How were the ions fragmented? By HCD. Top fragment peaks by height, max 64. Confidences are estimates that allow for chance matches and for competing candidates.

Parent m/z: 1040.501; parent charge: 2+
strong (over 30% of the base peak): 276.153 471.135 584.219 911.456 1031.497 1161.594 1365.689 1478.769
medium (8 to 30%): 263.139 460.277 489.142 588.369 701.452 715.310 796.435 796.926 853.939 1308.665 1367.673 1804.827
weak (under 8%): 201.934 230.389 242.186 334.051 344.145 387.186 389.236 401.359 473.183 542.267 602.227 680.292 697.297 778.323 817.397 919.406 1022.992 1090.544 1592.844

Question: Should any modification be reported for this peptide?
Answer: No, there is none to report.

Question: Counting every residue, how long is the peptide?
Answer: 18 residues long.

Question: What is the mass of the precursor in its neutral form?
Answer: The value is 2078.987 Da, the product of (m/z − 1.00728) and 2.

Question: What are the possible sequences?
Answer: EEDDLLGFSEEDLKAIKE, almost certain, 99%

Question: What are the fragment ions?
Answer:
242.186,int LK
276.153,y2
344.145,int DDL
389.236,y3
460.277,y4
471.135,b4-H2O
473.183,int EDDL
489.142,b4
584.219,b5-H2O
588.369,y5
602.227,b5
697.297,b6-H2O
701.452,y6
715.310,b6
796.435,y14++
853.939,y15++
911.456,y16++
919.406,b8
1031.497,precursor-H2O++
1161.594,y10
1308.665,y11
1365.689,y12
1478.769,y13
1804.827,b16

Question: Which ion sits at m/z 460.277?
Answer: The ion y4 gives the peak at m/z 460.277; it corresponds to the last 4 residues (AIKE), charge 1+.

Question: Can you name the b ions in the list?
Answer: b4, b5, b6, b8 and b16.

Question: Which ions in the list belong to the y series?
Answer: y2, y3, y4, y5, y6, y10, y11, y12, y13, y14, y15 and y16.